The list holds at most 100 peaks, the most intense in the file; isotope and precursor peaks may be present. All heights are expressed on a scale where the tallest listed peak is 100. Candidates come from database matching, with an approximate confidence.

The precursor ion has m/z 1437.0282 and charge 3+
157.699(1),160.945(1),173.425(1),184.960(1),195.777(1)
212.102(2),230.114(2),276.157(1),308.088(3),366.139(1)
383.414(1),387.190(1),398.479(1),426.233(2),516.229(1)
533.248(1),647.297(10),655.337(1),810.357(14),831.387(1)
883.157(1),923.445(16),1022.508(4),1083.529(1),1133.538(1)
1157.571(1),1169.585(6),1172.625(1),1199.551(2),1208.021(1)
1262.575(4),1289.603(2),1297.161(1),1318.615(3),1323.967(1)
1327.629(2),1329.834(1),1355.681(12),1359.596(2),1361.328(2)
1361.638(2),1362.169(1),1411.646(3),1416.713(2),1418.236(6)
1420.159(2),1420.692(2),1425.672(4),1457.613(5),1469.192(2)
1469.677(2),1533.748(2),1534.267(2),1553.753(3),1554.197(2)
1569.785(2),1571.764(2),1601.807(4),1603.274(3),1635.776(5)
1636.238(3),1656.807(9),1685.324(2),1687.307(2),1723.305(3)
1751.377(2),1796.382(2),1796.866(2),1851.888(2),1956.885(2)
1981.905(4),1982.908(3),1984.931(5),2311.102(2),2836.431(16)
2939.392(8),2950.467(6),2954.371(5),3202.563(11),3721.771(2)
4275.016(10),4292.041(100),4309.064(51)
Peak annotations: 212.10 [b2-H2O], 230.11 [b2], 276.16 [y2], 387.19 [y3-H2O], 426.23 [b4-H2O], 516.23 [y4-NH3], 533.25 [y4], 647.30 [y5], 655.34 [internal PSTQQL], 810.36 [y6], 831.39 [b7-NH3], 923.45 [y7], 1022.51 [y8], 1133.54 [b20-H2O^2], 1169.59 [y9], 1318.62 [b23-NH3^2], 1355.68 [y11], 1359.60 [b11], 1361.64 [b24-H2O^2], 1411.65 [b25-NH3^2], 1418.24 [y25^2], 1420.16 [b25^2], 1457.61 [b12-NH3], 1469.19 [b26-NH3^2], 1569.79 [y13], 1601.81 [y28^2], 1635.78 [b29-NH3^2], 1656.81 [y14], 1685.32 [b30-NH3^2], 1981.91 [b17-NH3], 1982.91 [b17-NH3+i], 2311.10 [y20], 2950.47 [y26], 2954.37 [b26], 3202.56 [y28], 4309.06 [parent]
Rank 1: QTITFQEC(+57.02)VHDDSRPALPSTQQLSVDSVFVLYNQEEK (90%)
Monoisotopic mass: 4308.0645 Da | Intensity explained: 49% | Bond coverage: 16 of 36 | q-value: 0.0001 | Source protein: Nidogen-1 (NID1, P14543) | Position in protein: 611-647 | Stretches of unproven order: Q1-T2, I3-V9, H10-D11, S13-L17, P18-L23, S27-V28, Q34-E35, E36-K37

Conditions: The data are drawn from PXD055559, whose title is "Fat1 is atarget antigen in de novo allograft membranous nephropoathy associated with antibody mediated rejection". Origin (species): Homo sapiens. Experimental condition: material: kidney allograft glomeruli (laser-microdissected, FFPE). The peptides come from proteins digested with trypsin. MS/MS acquired on Q Exactive.